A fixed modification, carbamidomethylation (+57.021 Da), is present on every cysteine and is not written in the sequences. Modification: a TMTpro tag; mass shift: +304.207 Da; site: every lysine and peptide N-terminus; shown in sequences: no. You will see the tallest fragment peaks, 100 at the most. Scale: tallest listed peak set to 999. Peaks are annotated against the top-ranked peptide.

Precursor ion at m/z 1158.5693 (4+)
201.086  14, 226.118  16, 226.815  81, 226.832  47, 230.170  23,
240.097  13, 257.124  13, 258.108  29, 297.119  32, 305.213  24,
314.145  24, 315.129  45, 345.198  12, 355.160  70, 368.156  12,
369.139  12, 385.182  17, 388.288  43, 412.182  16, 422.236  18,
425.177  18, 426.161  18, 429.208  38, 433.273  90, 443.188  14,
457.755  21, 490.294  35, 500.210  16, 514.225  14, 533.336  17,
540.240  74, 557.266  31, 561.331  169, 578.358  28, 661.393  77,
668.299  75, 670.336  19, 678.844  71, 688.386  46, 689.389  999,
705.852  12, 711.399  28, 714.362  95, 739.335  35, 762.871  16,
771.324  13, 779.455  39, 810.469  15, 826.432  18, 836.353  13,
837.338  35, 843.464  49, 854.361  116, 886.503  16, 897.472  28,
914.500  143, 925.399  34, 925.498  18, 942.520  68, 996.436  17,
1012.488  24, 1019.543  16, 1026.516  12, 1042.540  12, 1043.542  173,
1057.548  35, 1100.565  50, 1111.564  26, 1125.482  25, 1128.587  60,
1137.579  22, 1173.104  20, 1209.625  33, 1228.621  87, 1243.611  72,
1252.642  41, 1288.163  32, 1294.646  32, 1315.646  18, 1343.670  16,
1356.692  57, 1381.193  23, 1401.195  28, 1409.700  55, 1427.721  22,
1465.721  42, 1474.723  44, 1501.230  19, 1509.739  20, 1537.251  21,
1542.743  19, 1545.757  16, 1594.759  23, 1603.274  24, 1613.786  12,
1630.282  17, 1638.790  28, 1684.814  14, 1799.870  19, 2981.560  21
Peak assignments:
  779.455 y4
  942.520 y5
  1057.548 y6
  1128.587 y7
  1243.611 y8
  1799.870 y14
  1252.642 y18²⁺
  1288.163 y19²⁺
  1381.193 y21²⁺
  1409.700 y22²⁺
  1509.739 y24²⁺
  433.273 b1
  490.294 b2
  561.331 b3
  689.389 b4
  843.464 b6
  914.500 b7
  1043.542 b8
  1100.565 b9
  1228.621 b10
  1356.692 b11
  1427.721 b12
  1542.743 b13
  1613.786 b14
  1684.814 b15
  925.498 y5-NH3
  1111.564 y7-NH3
  670.336 y9-NH3²⁺
  1343.670 y20-H2O²⁺
  1401.195 y22-NH3²⁺
  1465.721 y23-NH3²⁺
  1501.230 y24-NH3²⁺
  826.432 b6-NH3
  897.472 b7-NH3
  1026.516 b8-NH3
  533.336 a3
  661.393 a4
  886.503 a7
  201.086 internal AE
  226.118 internal QP
  240.097 internal GAE-H2O
  257.124 internal QQ
  258.108 internal GAE
  297.119 internal EGQ-H2O
  314.145 internal GQQ
  315.129 internal EGQ
  355.160 internal PGAE
  385.182 internal GQQA
  412.182 internal PGAEG
  443.188 internal EGQQ
  540.240 internal PGAEGQ
  711.399 internal DYK
  810.469 internal YKDV
  305.213 tag ion
Best match: QGAQPGAEGQQADAAEGGEASANKGGDDVIDADYKDVN
Estimated confidence: high, 99%
Mods: only the fixed ones
Theoretical neutral mass: 4630.2477 Da
Precursor mass error: +0.1 ppm
Share of listed intensity explained: 69%
Bond coverage: 24 of 37
Source protein: Chaperone protein DnaK (dnaK, Q6MNF8)
Residues: 600-637
Species: Bdellovibrio bacteriovorus
Observed mass: 4630.248 Da

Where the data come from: The sample derives from Bdellovibrio bacteriovorus HD100. Sample conditions: strain: HD100 and K-12 MG1655; material: cell pellet; genotype: wild type; medium: Ca/HEPES buffer. Cleavage enzyme: trypsin. Note that the instrument was Orbitrap Fusion Lumos.